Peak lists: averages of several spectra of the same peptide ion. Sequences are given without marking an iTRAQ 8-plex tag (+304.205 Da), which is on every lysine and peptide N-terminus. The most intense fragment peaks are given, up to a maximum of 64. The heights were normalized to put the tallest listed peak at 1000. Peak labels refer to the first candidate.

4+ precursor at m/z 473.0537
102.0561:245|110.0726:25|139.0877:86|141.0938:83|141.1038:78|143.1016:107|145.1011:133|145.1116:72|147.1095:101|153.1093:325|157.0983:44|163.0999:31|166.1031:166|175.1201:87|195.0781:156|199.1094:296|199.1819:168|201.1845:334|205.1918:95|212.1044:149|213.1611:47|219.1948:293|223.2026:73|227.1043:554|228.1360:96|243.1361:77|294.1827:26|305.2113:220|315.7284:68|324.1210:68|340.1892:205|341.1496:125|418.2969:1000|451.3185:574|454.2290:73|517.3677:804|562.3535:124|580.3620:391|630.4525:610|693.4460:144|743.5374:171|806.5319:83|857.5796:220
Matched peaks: 451.32 -> y1 +K; 580.36 -> y2 +E; 693.45 -> y3 +L; 806.53 -> y4 +L; 418.30 -> b1 +L; 517.37 -> b2 +V; 630.45 -> b3 +L; 743.54 -> b4 +I; 857.58 -> b5 +N; 562.35 -> y2-H2O; 199.11 -> internal PE-CO; 212.10 -> internal NP; 213.16 -> internal VL; 227.10 -> internal PE; 228.14 -> internal IN; 243.14 -> internal EL; 340.19 -> internal PEL; 341.15 -> internal NPE; 454.23 -> internal INPE; 102.06 -> imm E; 305.21 -> intact tag
Sequence: LVLINPELLEK
Probability correct: 0.99
Formula: C74[13C]14H153N19[15N]2O23
Explained intensity: 70%
Cleavages seen: 9 of 10

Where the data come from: Derived from Escherichia coli. How were the ions fragmented? By HCD.